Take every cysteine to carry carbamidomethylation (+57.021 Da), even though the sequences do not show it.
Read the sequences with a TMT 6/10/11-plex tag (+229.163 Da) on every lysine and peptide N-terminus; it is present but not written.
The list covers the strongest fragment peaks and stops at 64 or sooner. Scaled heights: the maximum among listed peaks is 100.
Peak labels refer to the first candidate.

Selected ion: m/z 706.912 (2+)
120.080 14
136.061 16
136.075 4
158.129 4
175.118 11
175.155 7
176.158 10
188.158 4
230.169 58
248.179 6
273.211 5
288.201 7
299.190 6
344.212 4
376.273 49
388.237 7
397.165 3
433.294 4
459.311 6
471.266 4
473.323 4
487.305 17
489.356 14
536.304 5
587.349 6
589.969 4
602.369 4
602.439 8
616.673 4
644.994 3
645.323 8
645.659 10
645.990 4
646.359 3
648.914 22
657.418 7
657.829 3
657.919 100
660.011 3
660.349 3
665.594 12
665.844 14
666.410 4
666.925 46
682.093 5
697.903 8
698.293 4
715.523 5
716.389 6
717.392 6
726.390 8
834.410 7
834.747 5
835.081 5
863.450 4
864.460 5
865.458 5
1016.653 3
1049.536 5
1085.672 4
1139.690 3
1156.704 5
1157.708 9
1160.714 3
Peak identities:
376.273: y1 +K
489.356: y2 +I
602.439: y3 +I
715.523: y4 +I
1016.653: y7 +TAE
397.165: b1 +S(ph)
698.293: b4 +TAE
657.919: parent-H3PO4^2
697.903: parent-H2O^2
230.169: tag ion
Peptide: S(ph)TAEIIIK
Estimated confidence: 99%
Modifications: phosphorylation on S1 | Formula: C55[13C]8H112N11[15N]2O20P | Theoretical neutral mass: 1411.8093 Da | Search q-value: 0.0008 | Taxon: Clostridium acetobutylicum | Order taken from the database: T2-E4

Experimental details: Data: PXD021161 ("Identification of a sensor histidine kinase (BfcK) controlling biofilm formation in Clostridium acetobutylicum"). Organism: Clostridium acetobutylicum. Phosphoproteomic comparison of Clostridium acetobutylicum strains, including a histidine kinase (bfcK) disruptant that loses biofilm formation, grown in P2 medium. Cells were sampled at 12 h (exponential) and 36 h (solventogenesis) and analysed by TMT-labelled proteomics and phosphoproteomics. The sample: medium: P2 fermentation medium. Proteolytic enzyme: trypsin. Setup: Q Exactive, HCD.